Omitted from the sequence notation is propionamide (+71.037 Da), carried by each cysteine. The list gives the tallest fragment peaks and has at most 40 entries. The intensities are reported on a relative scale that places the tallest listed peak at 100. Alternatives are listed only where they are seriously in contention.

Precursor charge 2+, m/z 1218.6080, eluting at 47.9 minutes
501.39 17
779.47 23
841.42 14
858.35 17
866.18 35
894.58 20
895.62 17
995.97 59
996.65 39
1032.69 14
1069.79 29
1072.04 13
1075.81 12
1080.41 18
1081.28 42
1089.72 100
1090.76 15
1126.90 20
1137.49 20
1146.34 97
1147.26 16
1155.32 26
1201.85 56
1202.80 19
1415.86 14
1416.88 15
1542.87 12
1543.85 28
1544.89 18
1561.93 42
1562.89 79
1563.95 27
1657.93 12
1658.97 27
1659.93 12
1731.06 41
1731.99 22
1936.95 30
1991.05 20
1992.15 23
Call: NANFPYPAPPKETDDYDKIIK 90%
Calculated mass: 2435.2009 Da
Share of listed intensity explained: 23%
Bonds covered: 6 of 20
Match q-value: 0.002
Fragment ions:
501.39,y4
779.47,y6
894.58,y7
1561.93,y13
995.97,y17^2+
1542.87,b14
1657.93,b15
1032.69,b18^2+
1543.85,y13-H2O
858.35,b8-NH3
1544.89,y13-H2O iso1

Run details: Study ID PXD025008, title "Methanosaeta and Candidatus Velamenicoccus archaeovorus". Sample details: run type: fraction series; organism: Methanosaeta and Candidatus Velamenicoccus archaeovorus (enrichment culture); material: cells; medium: methanogenic medium with limonene as carbon source; extract: 10 000 S pellet (10kS cells); fraction: gel slice 10. Enzyme used for proteolysis: trypsin. The peptide ions were fragmented by CID; the mass spectrometer was LTQ Orbitrap Velos. Fragment tolerance: 0.5 m/z.